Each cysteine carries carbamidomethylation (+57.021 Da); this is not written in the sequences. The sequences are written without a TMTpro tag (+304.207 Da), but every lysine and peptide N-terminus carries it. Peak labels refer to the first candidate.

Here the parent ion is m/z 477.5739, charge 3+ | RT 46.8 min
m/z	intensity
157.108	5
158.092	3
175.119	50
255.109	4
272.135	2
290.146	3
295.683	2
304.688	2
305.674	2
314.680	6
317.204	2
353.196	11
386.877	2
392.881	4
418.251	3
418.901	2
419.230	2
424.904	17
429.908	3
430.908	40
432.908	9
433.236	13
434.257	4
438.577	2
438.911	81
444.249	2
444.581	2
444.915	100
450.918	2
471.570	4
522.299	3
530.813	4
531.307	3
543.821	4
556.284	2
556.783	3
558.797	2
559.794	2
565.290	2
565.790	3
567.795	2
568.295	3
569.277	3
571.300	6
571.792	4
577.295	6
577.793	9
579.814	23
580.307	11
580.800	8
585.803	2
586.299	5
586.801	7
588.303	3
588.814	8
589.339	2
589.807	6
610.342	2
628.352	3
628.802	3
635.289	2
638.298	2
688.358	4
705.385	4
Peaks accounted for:
ion	m/z
y1-H2O+	157.108
y1-NH3+	158.092
y1+	175.119
y2-H2O+	272.135
y2+	290.146
b2++	295.683
y5-H3PO4++	314.680
b3++	353.196
b1+	434.257
b5-H3PO4++	444.249
precursor-H3PO4+++	444.915
precursor-H2O+++	471.570
b6-H3PO4++	522.299
b7-H3PO4++	579.814
y5-H3PO4+	628.352
b7++	628.802
b3-NH3+	688.358
b3+	705.385
Possible sequences:
  ERDLS[Phospho]RDR, probability 99%
Theoretical neutral mass: 1429.6999 Da | Error: -0.1 ppm | Share of listed intensity explained: 43% | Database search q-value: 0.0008 | Source protein: Tight junction protein 2 (TJP2, Q9UDY2) | Protein positions: 188-195

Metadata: The biological material was derived from Homo sapiens. The sample: run type: fraction series; extract: Fe-NTA phosphopeptide enrichment; fraction: 17. Cleaved with trypsin. The instrument in this experiment was Orbitrap Ascend; ions were fragmented by HCD.